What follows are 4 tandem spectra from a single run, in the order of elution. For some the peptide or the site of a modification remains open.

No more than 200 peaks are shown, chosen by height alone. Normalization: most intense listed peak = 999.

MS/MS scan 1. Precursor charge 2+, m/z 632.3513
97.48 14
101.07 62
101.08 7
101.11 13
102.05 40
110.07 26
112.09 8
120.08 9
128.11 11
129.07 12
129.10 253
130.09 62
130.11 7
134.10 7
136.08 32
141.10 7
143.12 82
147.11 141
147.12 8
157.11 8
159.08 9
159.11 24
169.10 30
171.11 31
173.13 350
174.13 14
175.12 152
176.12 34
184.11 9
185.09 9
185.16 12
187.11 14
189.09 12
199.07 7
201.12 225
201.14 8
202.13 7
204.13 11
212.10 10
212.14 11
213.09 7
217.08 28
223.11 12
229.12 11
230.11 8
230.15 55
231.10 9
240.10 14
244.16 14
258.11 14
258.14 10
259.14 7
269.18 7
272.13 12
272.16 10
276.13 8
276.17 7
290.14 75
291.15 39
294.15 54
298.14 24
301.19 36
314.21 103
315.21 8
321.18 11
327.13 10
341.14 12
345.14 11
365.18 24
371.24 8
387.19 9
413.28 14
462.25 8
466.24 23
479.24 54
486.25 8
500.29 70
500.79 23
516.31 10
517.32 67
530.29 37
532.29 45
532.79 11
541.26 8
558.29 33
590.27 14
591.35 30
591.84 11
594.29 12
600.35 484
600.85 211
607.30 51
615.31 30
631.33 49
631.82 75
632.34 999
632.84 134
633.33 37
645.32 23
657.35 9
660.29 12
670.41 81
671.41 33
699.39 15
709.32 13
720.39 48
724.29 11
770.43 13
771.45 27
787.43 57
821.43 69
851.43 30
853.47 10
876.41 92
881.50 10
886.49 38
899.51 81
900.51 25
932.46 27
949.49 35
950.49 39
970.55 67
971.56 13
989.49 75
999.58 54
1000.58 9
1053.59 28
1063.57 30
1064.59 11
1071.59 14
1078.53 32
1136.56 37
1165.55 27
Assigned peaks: 101.07 is imm Q; 101.11 is imm K; 129.10 is y1-H2O; 130.09 is y1-NH3; 130.11 is y1-H2O+i; 147.11 is y1; 173.13 is a2; 174.13 is a2+i; 201.12 is b2; 202.13 is b2+i; 230.15 is y2-CH4SO; 276.13 is y2-H2O; 294.15 is y2; 301.19 is y3-CH4SO; 314.21 is b3; 315.21 is b3+i; 345.14 is int(DTQ); 365.18 is y3; 413.28 is b4; 500.29 is y9-CH4SO(2+); 500.79 is y9-CH4SO(2+)+i; 530.29 is y5-CH4SO; 532.29 is y9(2+); 532.79 is y9(2+)+i; 594.29 is y5; 600.35 is prec-CH4SO(2+); 600.85 is prec-CH4SO(2+)+i; 645.32 is y6-CH4SO; 670.41 is b6; 671.41 is b6+i; 709.32 is y6; 771.45 is b7; 851.43 is y7; 881.50 is b8-H2O; 886.49 is y8-CH4SO; 899.51 is b8; 900.51 is b8+i; 950.49 is y8; 970.55 is b9; 999.58 is y9-CH4SO; 1000.58 is y9-CH4SO+i; 1053.59 is b10-CH4SO; 1063.57 is y9
ID: SILVK(me)DTQAM(ox)K
Estimated confidence: 85%

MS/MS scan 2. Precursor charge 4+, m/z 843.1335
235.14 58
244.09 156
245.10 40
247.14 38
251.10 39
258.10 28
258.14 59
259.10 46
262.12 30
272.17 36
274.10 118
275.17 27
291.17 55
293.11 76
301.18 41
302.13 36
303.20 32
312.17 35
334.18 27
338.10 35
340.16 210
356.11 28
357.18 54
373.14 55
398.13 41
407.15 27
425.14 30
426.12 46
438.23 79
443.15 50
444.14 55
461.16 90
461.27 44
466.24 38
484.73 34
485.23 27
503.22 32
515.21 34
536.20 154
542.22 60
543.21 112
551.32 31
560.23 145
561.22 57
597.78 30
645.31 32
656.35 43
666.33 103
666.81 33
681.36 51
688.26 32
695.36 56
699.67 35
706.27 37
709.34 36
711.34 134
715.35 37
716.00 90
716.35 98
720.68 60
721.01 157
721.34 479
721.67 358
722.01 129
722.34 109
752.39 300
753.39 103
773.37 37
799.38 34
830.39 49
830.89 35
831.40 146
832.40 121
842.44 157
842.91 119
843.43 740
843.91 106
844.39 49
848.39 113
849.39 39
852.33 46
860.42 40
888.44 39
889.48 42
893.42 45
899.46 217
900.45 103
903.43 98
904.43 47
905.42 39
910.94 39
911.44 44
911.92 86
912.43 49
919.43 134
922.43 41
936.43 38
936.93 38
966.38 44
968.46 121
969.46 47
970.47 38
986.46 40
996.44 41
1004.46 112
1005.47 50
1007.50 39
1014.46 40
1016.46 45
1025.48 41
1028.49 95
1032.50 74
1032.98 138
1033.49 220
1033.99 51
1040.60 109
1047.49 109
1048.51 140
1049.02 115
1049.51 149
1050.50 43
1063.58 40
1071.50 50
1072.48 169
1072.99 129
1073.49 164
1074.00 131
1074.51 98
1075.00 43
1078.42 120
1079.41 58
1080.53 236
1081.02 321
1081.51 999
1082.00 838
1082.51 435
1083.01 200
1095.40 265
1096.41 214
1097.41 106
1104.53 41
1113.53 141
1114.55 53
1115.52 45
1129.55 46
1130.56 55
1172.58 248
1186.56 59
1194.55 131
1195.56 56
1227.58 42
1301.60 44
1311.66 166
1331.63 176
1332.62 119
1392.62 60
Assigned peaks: 244.09 is int(EN); 245.10 is int(EN)+i; 258.14 is int(LGS); 259.10 is b3; 291.17 is y3; 293.11 is int(YE); 302.13 is int(SDV); 340.16 is int(PGGQ); 357.18 is int(NEI); 373.14 is int(ENE); 407.15 is int(YEN); 443.15 is b5-H2O; 444.14 is b5-NH3; 461.16 is b5; 461.27 is y5; 466.24 is int(TNLH); 503.22 is int(PGGQY); 536.20 is int(YENE); 542.22 is b6-H2O; 543.21 is b6-NH3; 560.23 is b6; 597.78 is y11(2+); 706.27 is b7-NH3; 711.34 is y7; 721.34 is y20(3+); 721.67 is y20(3+)+i; 722.01 is y20(3+)+2i; 722.34 is y20(3+)+3i; 830.39 is y15(2+); 830.89 is y15(2+)+i; 848.39 is y8; 849.39 is y8+i; 852.33 is b8; 903.43 is y16-NH3(2+); 911.92 is y16(2+); 919.43 is y9; 966.38 is b9; 1004.46 is y18(2+); 1032.98 is y19(2+); 1033.49 is y19(2+)+i; 1033.99 is y19(2+)+2i; 1047.49 is y10; 1072.48 is y20-H2O(2+); 1081.51 is y20(2+); 1082.00 is y20(2+)+i; 1082.51 is y20(2+)+2i; 1083.01 is y20(2+)+3i; 1095.40 is b10; 1096.41 is b10+i; 1097.41 is b10+2i; 1129.55 is y21-NH3(2+); 1194.55 is y11; 1195.56 is y11+i; 1331.63 is y12
ID: SGNSDVYENEIPGGQYTNLHFQAHSM(diox)GLGSK
Estimated confidence: 90%

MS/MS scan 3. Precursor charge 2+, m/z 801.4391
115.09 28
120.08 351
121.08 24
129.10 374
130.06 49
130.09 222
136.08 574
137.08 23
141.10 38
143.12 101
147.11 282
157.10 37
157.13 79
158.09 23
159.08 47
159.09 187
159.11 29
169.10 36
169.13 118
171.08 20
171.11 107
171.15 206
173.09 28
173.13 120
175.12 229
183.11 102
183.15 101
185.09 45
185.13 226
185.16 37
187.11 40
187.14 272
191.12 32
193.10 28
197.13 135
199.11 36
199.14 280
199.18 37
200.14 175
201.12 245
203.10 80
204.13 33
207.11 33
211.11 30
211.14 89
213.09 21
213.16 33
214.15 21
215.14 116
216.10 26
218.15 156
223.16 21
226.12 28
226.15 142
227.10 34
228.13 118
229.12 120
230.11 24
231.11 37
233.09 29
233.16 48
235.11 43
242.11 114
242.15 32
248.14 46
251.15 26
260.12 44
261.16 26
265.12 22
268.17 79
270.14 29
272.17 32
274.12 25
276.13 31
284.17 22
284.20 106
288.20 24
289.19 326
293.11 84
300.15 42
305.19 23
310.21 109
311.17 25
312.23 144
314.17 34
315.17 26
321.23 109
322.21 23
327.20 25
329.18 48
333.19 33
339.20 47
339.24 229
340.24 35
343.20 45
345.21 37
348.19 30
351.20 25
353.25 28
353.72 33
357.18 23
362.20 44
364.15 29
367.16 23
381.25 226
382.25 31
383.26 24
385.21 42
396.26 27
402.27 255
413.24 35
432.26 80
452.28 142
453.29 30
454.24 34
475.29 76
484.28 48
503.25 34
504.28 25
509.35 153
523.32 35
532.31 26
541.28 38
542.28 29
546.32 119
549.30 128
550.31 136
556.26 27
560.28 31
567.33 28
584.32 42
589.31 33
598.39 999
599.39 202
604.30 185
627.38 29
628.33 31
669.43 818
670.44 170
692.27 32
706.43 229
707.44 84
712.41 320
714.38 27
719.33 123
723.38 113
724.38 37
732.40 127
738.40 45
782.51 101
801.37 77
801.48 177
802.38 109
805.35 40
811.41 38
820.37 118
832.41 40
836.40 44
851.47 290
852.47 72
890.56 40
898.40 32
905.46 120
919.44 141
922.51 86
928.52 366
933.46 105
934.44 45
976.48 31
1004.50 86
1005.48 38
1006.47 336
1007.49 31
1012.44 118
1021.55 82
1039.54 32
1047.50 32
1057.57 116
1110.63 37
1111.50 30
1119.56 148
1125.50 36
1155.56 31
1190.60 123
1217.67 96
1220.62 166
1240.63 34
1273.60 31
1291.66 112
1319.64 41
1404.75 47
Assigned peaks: 129.10 is y1-H2O; 130.09 is y1-NH3; 147.11 is y1; 200.14 is y2-H2O; 201.12 is y2-NH3; 218.15 is y2; 226.15 is b2; 268.17 is int(PIG); 284.20 is int(IGL); 289.19 is y3; 310.21 is int(PVL); 321.23 is b3-H2O; 322.21 is b3-NH3; 339.24 is b3; 340.24 is b3+i; 381.25 is int(PIGL); 382.25 is int(PIGL)+i; 396.26 is b4; 402.27 is y4; 452.28 is int(PVLAA); 453.29 is int(PVLAA)+i; 509.35 is b5; 598.39 is y6; 599.39 is y6+i; 669.43 is y7; 670.44 is y7+i; 782.51 is y8; 820.37 is b7; 905.46 is a8; 933.46 is b8; 1004.50 is b9
ID: KPIGLC(triox)C(cam)IAPVLAAK
Estimated confidence: 90%

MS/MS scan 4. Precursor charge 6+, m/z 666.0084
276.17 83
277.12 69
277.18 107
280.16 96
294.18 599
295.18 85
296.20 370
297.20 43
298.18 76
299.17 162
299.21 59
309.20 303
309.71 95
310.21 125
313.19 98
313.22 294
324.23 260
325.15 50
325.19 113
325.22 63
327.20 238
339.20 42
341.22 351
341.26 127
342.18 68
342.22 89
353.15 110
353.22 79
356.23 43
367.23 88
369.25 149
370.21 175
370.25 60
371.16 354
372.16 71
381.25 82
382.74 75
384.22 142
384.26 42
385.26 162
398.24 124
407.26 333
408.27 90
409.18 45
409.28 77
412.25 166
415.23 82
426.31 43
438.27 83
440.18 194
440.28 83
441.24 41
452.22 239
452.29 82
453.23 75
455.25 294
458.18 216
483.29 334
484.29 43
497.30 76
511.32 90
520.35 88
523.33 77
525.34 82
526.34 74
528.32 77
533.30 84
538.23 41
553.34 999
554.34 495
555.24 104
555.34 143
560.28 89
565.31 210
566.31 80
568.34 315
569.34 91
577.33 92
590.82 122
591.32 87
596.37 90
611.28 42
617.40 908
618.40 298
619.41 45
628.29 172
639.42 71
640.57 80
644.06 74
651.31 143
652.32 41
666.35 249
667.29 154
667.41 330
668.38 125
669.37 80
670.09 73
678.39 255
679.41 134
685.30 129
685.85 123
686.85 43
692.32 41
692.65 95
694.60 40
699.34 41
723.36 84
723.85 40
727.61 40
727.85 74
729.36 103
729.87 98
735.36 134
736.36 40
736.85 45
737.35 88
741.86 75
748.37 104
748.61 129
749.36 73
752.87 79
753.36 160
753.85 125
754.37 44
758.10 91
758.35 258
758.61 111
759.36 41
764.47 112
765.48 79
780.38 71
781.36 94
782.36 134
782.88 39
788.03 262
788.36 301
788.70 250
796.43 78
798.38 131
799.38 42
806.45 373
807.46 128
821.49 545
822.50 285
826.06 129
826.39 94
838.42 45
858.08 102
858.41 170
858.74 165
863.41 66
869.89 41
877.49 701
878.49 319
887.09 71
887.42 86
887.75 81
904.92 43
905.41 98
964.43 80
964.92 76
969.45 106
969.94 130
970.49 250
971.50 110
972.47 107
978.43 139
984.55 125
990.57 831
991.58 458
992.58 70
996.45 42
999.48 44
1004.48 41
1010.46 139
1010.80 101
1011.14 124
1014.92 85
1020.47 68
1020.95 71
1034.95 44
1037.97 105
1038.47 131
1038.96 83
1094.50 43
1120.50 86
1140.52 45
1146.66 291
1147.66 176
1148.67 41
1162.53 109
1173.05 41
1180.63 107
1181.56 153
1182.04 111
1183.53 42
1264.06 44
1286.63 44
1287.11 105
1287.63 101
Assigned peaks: 276.17 is y2-H2O; 280.16 is int(SPI-H2O); 294.18 is y2; 295.18 is y2+i; 296.20 is int(VPV); 297.20 is int(VPV)+i; 298.18 is int(SPI); 299.17 is int(AAGV); 309.20 is y5(2+); 309.71 is y5(2+)+i; 313.19 is int(IAAG); 324.23 is int(PII); 325.19 is int(AGVP); 327.20 is int(AIAA); 341.26 is a4; 353.22 is int(GVPV); 369.25 is b4; 371.16 is int(PGTD); 372.16 is int(PGTD)+i; 382.74 is y6(2+); 407.26 is y3; 408.27 is y3+i; 415.23 is int(GFPI); 440.28 is b5; 458.18 is int(PGTDS); 511.32 is b6; 520.35 is y4; 555.24 is int(PGTDSP); 568.34 is b7; 569.34 is b7+i; 617.40 is y5; 618.40 is y5+i; 619.41 is y5+2i; 692.32 is y17(3+); 764.47 is b9; 765.48 is b9+i; 788.03 is y20(3+); 821.49 is y7; 822.50 is y7+i; 858.08 is y22(3+); 858.41 is y22(3+)+i; 858.74 is y22(3+)+2i; 887.09 is y23(3+); 887.42 is y23(3+)+i; 887.75 is y23(3+)+2i; 904.92 is y15(2+); 969.45 is y16(2+); 969.94 is y16(2+)+i; 984.55 is y8; 1037.97 is y17(2+); 1038.47 is y17(2+)+i; 1181.56 is y20(2+)
ID: AIAIAAGVPVVPGTDSPISSLHEAHEFSNTYGFPIIFK with a potassium ion in place of a proton (+37.956 Da); the site is not settled
Estimated confidence: 40%

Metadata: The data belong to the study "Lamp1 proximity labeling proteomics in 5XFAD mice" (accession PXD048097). Sample organism: Mus musculus. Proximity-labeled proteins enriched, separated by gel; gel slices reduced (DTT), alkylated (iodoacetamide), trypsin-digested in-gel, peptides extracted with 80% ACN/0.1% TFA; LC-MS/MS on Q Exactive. Recorded for this sample: treatment: proximity labeling with Lamp1 bait. Digestion of the proteins employed trypsin. Fragmentation by HCD; spectra measured on Q Exactive.